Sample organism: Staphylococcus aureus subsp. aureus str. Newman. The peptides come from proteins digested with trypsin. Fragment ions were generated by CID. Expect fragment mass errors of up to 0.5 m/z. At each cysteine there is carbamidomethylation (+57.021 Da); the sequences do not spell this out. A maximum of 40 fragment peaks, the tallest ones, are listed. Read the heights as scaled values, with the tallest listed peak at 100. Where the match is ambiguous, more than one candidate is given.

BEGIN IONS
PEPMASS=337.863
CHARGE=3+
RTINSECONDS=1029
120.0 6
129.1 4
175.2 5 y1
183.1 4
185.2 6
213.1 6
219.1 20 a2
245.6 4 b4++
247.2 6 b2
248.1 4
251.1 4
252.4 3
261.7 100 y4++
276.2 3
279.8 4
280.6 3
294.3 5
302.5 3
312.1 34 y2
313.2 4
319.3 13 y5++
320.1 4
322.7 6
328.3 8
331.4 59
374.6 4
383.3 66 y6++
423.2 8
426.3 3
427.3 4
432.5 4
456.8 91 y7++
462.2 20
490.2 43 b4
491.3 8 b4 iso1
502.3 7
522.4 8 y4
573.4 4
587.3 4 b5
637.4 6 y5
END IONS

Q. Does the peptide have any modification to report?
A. No modification to report.

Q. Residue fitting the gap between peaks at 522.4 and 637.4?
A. Difference 115.0, in line with aspartate (D) (residue mass 115.0).

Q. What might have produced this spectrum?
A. VFKDPIHR (almost certain, 99%)

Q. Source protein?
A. Uncharacterized protein (NWMN_0575, A0A0H3K6J3), residues 15 to 22.

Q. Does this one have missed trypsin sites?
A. n = 1; after K3.

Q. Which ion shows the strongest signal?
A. It is y4++ at m/z 261.7: the last 4 residues (PIHR), charge 2+.